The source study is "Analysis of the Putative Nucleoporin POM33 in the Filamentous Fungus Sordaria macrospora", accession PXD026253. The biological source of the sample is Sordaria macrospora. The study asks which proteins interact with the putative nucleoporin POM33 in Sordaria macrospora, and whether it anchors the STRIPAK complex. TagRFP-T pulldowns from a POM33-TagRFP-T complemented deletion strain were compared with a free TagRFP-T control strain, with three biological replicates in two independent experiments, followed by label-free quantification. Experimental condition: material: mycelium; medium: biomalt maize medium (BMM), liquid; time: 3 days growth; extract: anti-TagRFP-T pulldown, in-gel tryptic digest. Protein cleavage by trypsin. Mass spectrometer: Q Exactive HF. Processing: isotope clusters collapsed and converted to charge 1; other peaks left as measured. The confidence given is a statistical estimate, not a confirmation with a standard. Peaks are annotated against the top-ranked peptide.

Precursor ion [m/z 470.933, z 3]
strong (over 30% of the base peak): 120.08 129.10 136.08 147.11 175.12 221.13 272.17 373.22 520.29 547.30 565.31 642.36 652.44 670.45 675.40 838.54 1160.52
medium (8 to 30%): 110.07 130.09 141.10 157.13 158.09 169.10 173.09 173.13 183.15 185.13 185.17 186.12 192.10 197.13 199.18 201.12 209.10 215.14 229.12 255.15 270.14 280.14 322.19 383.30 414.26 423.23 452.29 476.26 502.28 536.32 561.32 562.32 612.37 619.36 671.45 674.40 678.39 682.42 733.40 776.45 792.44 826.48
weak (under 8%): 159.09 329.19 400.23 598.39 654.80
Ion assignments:
175.12	y1 +R
272.17	y2 +P
373.22	y3 +T
520.29	y4 +F
619.36	y5 +V
733.40	y6 +N
209.10	b2 +AH
280.14	b3 +A
565.31	b6 +LTA
678.39	b7 +I
792.44	b8 +N
158.09	y1-NH3
255.15	y2-NH3
502.28	y4-H2O
476.26	b5-H2O
547.30	b6-H2O
561.32	b11-H2O^2+
322.19	internal-HAL
110.07	imm H
120.08	imm F
First choice: AHALTAINVFTPR
How sure: 99%
Theoretical neutral mass: 1409.7779 Da; Source protein: Importin N-terminal domain-containing protein (SMACR_02551, A0A8S8ZGY0); Neutral mass: 1409.777 Da; Order taken from the database: A1-H2, L4-A6